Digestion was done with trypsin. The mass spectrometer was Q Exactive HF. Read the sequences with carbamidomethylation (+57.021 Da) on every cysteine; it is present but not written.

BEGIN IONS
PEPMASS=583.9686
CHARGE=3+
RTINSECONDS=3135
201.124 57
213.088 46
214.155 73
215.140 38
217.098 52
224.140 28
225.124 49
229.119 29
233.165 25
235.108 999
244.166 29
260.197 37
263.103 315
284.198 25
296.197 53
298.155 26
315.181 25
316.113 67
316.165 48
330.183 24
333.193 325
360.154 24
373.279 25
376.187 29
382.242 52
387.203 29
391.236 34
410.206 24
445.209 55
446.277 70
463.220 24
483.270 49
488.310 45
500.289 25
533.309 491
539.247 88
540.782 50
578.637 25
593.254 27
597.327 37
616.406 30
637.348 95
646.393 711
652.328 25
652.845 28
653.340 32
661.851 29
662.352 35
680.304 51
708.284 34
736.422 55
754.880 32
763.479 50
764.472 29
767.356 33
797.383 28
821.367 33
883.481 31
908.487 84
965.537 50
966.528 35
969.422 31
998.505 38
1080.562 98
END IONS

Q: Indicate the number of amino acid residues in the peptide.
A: The peptide is 15 residues long.

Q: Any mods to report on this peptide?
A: Yes, it bears deamidation on N7.

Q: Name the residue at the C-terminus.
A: It is lysine (K).

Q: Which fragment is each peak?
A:
y2	260.197
y3	373.279
y4	488.310
y5	616.406
y6	763.479
y6++	382.242
y8	965.537
y8++	483.270
y9	1080.562
y9++	540.782
y10++	597.327
y11++	661.851
y13++	754.880
y11-H2O++	652.845
y11-NH3++	653.340
b2-H2O	224.140
b2-NH3	225.124
b4-H2O	410.206
b5-H2O	539.247
b6-H2O	652.328
b7-H2O	767.356
b9-H2O	969.422
b12-H2O++	680.304
a2	214.155
y11++ M+1	662.352

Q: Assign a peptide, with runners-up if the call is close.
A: QLGEEIN[Deamidated]SDFKDILK 99%